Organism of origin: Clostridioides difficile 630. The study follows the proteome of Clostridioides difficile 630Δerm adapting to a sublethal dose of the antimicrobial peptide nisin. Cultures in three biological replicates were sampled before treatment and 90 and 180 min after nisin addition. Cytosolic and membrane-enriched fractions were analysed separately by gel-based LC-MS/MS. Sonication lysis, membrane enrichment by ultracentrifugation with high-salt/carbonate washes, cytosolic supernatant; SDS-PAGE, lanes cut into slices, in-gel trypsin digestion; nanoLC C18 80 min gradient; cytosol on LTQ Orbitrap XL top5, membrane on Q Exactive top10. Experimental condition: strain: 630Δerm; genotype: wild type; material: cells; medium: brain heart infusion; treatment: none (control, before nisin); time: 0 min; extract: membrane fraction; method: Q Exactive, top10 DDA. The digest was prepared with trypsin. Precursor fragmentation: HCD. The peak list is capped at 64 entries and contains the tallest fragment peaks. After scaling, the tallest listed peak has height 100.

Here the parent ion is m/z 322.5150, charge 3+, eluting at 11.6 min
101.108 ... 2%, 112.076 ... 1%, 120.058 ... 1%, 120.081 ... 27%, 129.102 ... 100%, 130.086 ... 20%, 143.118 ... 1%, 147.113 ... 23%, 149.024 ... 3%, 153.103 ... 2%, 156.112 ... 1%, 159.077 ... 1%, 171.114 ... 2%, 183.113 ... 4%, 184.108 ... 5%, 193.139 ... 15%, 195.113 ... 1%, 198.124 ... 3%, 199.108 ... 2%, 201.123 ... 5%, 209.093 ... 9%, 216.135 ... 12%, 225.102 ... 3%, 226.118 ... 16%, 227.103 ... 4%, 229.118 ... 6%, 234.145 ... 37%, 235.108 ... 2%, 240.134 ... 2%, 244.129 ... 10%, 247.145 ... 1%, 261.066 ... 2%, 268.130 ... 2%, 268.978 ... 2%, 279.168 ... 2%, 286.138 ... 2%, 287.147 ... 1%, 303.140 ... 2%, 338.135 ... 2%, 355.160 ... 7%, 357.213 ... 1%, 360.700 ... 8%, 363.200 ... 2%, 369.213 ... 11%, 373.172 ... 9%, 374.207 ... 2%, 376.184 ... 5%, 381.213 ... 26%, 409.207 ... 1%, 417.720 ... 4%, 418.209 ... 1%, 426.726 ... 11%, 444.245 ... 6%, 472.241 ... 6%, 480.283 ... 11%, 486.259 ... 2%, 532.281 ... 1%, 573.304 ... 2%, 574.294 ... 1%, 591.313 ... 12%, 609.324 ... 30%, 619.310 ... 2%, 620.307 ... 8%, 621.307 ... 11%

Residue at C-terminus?
Lysine, K.

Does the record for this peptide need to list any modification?
No, there is none to report.

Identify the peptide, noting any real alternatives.
IDKEVFSK
Posterior probability: 99%

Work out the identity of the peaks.
- immonium K, 101.108
- immonium F, 120.081
- y(1)-H2O, 129.102
- y(1)-NH3, 130.086
- y(1), 147.113
- a(2), 201.123
- y(2)-H2O, 216.135
- b(2), 229.118
- y(2), 234.145
- int FS, 235.108
- int DK, 244.129
- int VF, 247.145
- int DKE-H2O, 355.160
- b(3), 357.213
- y(6)-NH3^2+, 360.700
- y(3)-H2O, 363.200
- y(6)^2+, 369.213
- int DKE, 373.172
- int EVF, 376.184
- y(3), 381.213
- y(7)-H2O^2+, 417.720
- y(7)-NH3^2+, 418.209
- y(7)^2+, 426.726
- int DKEV, 472.241
- y(4), 480.283
- b(4), 486.259
- y(5)-H2O, 591.313
- y(5), 609.324

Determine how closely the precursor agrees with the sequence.
Calculation gives m/z 322.5149, hence an error of +0.2 ppm.